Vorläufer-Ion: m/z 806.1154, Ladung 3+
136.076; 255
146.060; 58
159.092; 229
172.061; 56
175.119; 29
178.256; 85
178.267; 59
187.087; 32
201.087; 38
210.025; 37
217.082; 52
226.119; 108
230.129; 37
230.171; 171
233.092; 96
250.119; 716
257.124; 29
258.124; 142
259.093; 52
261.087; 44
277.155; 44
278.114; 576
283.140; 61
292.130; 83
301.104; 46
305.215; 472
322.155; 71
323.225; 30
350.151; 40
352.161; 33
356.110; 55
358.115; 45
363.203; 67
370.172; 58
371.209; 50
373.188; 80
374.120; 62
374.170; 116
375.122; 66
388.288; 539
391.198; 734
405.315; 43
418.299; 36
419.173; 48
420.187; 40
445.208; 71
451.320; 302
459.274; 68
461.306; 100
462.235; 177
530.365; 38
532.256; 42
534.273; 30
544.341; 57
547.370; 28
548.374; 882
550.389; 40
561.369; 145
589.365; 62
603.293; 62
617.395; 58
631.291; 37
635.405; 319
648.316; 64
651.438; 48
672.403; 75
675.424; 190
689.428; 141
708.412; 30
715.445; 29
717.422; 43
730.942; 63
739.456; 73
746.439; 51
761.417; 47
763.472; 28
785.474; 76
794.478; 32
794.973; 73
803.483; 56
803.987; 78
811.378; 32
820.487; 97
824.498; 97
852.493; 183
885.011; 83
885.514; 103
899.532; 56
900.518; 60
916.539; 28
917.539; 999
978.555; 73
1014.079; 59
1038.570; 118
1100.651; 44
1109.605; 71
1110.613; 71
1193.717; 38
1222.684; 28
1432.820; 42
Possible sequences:
  NYLAWYQQK[TMTpro]PGQSPK[TMTpro]	99%
Molecular formula: C100[13C]14H172N24[15N]4O29
Calculated monoisotopic mass: 2415.3196 Da
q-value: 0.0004
Observed mass: 2415.324 Da
Stretches of unproven order: N1-Y2, G11-Q12
Fragment annotation: y6+ 917.539, y2+ 548.374, b3+ 391.198, a2+ 250.119, b2+ 278.114, cleaved tag 305.215, y3+ 635.405, y1+ 451.320, Y immonium 136.076, W immonium 159.092, y7++ 675.424, internal YQQK[TMTpro] 852.493, b4+ 462.235, internal QK[TMTpro] 561.369, internal AW 258.124, internal QQK[TMTpro] 689.428, b3-NH3+ 374.170, y10++ 13C 885.514, y5+ 820.487, internal YQ 292.130, y10++ 885.011, b3-H2O+ 373.188, y9++ 13C 803.987, y9-NH3++ 794.973, y8++ 739.456, internal WY-CO 322.155, b4-NH3+ 445.208, y6++ 459.274, a3+ 363.203, b5+ 648.316, y8-NH3++ 730.942, internal PGQ 283.140, y6-NH3+ 900.518, internal PGQS 370.172, y3-H2O+ 617.395, y6-H2O+ 899.532, y9++ 803.483, y4-NH3+ 746.439, internal LAW 371.209, b2-NH3+ 261.087, internal YL 277.155, internal YQQ 420.187, internal WY 350.151, y2-H2O+ 530.365, internal AW-CO 230.129, b5-NH3+ 631.291, b6+ 811.378, y9-H2O++ 794.478, internal YLAW 534.273, internal QK[TMTpro]PG 715.445, internal QQ 257.124

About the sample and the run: Source species: Mus musculus. The sample: material: heart. Enzymatic digestion was performed using trypsin. Run on Orbitrap Fusion Lumos, fragmented with HCD.